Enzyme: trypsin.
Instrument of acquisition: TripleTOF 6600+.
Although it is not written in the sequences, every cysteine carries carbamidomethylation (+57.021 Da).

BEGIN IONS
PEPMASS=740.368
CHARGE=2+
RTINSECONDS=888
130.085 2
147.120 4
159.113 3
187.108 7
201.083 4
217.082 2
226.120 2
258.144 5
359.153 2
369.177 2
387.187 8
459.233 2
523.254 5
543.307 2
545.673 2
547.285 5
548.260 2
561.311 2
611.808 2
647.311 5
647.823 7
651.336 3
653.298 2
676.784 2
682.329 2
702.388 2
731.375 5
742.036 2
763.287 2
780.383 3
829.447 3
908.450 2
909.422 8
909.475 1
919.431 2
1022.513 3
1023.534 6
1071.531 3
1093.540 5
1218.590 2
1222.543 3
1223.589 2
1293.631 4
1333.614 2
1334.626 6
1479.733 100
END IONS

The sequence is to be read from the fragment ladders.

From precursor m/z 740.368 and charge 2+, the neutral mass comes to 1478.721 Da.

y ladder, read from the C-terminal end, beginning with water plus a proton (19.018):
y? 523.254: +504.236 = a gap (residues unknown)
y? 651.336: +128.082 = K
y? 780.383: +129.047 = E
y? 909.422: +129.039 = E
y? 1022.513: +113.091 = L/I
y? 1093.540: +71.027 = A
y? 1293.631: +200.091 = a mass that would fit A + E
End of the y ladder to MH+: 186.10 = a mass that would fit W, or S + V

b ions read from the N-terminal end; the starting point is a proton (1.007):
b2 187.108: +186.101 = a mass that would fit S + V
b3 258.144: +71.036 = A
b4 387.187: +129.043 = E
b? 1071.531: +684.344 = a gap (residues unknown)
b? 1218.590: +147.059 = F
b? 1333.614: +115.024 = D
Taking water and the last b ion from MH+ leaves 128.10 = K

Between the cleavages of b 1071.531 and y 523.254, by the precursor mass: 114.05 = N

What the steps support is <186.101>AEALEEKNFDK; they leave the rest open. L = Leu or Ile.

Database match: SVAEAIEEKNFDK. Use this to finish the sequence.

SV accounts for the 186.101 gap (calc. 186.100).
Whole peptide: calculated 1478.725 Da, measured 1478.721.

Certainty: very high
Annotation: 1479.73 -> p; 909.42 -> y7; 387.19 -> b4; 187.11 -> b2; 731.38 -> p-H2O++; 258.14 -> b3; 523.25 -> y4; 547.29 -> y9++; 1093.54 -> y9; 647.31 -> y11++; 1293.63 -> y11; 159.11 -> a2; 651.34 -> y5; 780.38 -> y6; 1022.51 -> y8; 1071.53 -> b10; 130.09 -> y1-NH3; 369.18 -> b4-H2O; 611.81 -> y10++; 682.33 -> b7-H2O; 1218.59 -> b11; 1333.61 -> b12